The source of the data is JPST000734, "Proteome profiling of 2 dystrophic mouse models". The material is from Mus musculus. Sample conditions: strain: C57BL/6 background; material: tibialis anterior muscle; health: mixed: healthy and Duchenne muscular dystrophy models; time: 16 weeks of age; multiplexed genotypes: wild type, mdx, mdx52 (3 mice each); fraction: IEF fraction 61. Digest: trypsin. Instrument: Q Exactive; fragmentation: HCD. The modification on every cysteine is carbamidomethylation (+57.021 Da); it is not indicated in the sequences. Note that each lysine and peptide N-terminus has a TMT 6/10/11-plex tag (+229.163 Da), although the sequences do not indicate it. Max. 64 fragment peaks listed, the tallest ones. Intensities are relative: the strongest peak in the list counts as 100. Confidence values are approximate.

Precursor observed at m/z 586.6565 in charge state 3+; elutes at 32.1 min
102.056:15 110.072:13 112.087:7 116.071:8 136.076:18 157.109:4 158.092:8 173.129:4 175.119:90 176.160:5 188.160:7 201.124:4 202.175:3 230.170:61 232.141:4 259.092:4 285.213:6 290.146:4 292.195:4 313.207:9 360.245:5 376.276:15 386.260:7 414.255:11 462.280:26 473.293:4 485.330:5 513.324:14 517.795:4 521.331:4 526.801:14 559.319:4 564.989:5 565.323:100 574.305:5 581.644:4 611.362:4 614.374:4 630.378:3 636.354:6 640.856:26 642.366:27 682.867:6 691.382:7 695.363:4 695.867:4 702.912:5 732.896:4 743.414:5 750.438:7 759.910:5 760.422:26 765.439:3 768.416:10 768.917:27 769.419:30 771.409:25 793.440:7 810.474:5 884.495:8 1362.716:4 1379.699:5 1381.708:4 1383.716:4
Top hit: M[+15.9949]TVEEIYKDR (prob. 99%)
Mods: oxidation on M1; Monoisotopic mass: 1756.9435 Da; Precursor mass error: +2.4 ppm; Backbone bonds with an ion: 7 of 9; Precursor neutral mass: 1756.948 Da; Specificity: one end was not made by the enzyme; Order taken from the database: V3-E4, Y7-K8
Peak identities: 102.056 [imm. E] | 112.087 [imm. R-NH3] | 136.076 [imm. Y] | 157.109 [y1-H2O+] | 158.092 [y1-NH3+] | 175.119 [y1+] | 230.170 [whole tag] | 290.146 [y2+] | 414.255 [b2-CH4SO+] | 462.280 [y5++] | 513.324 [b3-CH4SO+] | 517.795 [y6-H2O++] | 526.801 [y6++] | 565.323 [p-CH4SO+++] | 630.378 [y3-NH3+] | 636.354 [int. YKD] | 640.856 [y8++] | 642.366 [b4-CH4SO+] | 682.867 [y9-NH3++] | 691.382 [y9++] | 771.409 [b5-CH4SO+] | 793.440 [y4-NH3+] | 810.474 [y4+] | 884.495 [b6-CH4SO+]